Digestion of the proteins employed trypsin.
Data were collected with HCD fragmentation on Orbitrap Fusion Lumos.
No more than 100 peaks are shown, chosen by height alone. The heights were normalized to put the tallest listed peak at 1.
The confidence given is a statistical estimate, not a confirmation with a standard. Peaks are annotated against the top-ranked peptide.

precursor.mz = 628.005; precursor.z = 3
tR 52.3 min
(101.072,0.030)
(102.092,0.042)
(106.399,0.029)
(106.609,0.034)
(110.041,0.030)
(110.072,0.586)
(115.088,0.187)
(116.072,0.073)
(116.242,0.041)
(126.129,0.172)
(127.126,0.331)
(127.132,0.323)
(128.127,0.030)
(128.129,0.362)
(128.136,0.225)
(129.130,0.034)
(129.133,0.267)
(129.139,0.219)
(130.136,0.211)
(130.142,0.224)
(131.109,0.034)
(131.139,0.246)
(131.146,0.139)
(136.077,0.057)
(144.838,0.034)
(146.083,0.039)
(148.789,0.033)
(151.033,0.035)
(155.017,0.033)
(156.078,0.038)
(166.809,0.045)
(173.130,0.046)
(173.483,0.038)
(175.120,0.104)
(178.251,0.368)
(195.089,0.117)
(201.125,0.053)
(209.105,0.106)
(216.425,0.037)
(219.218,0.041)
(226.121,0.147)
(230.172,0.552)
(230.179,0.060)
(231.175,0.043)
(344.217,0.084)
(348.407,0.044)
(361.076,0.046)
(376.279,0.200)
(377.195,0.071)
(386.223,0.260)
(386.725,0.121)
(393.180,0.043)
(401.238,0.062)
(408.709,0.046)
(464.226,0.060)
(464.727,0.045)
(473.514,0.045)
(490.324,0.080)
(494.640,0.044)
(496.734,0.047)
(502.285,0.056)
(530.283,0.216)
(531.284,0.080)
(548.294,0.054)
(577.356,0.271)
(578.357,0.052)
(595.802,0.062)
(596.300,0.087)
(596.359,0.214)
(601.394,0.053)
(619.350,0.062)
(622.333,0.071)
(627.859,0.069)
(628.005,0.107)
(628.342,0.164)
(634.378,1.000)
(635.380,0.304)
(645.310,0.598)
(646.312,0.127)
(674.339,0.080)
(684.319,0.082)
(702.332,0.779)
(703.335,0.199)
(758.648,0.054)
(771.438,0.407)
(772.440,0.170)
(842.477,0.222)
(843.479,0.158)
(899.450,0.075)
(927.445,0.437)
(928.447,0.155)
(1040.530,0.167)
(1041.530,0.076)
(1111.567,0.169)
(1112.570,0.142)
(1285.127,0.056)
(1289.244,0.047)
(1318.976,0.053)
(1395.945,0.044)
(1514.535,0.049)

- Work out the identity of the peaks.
  376.279 -> y1 +K(+229.16) | 490.324 -> y2 +N | 577.356 -> y3 +S | 634.378 -> y4 +G | 771.438 -> y5 +H | 386.223 -> y5^2+ | 842.477 -> y6 +A | 619.350 -> y10^2+ | 344.217 -> b1 +(+229.16)-N | 401.238 -> b2 +G | 530.283 -> b3 +E | 645.310 -> b4 +N(+0.98) | 702.332 -> b5 +G | 927.445 -> b7 +PQ | 1040.530 -> b8 +L | 1111.567 -> b9 +A | 684.319 -> b5-H2O | 502.285 -> a3 | 674.339 -> a5 | 899.450 -> a7 | 622.333 -> precursor-NH3^3+ | 628.005 -> precursor^3+ | 195.089 -> HG internal | 209.105 -> AH internal | 226.121 -> PQ internal | 101.072 -> imm(Q) | 110.072 -> imm(H) | 230.172 -> whole tag | 126.129 -> tag reporter | 127.126 -> tag reporter | 127.132 -> tag reporter | 128.127 -> tag reporter | 128.129 -> tag reporter | 128.136 -> tag reporter | 129.130 -> tag reporter | 129.133 -> tag reporter | 129.139 -> tag reporter | 130.136 -> tag reporter | 130.142 -> tag reporter | 131.139 -> tag reporter | 131.146 -> tag reporter | 231.175 -> whole tag iso1 | 386.725 -> y5^2+ iso1 | 531.284 -> b3 iso1 | 578.357 -> y3 iso1 | 628.342 -> precursor^3+ iso1 | 635.380 -> y4 iso1 | 646.312 -> b4 iso1 | 703.335 -> b5 iso1 | 772.440 -> y5 iso1 | 843.479 -> y6 iso1 | 928.447 -> b7 iso1 | 1041.530 -> b8 iso1 | 1112.570 -> b9 iso1

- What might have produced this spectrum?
  (+229.16)-NGEN(+0.98)GPQLAHGSNK(+229.16) [99%]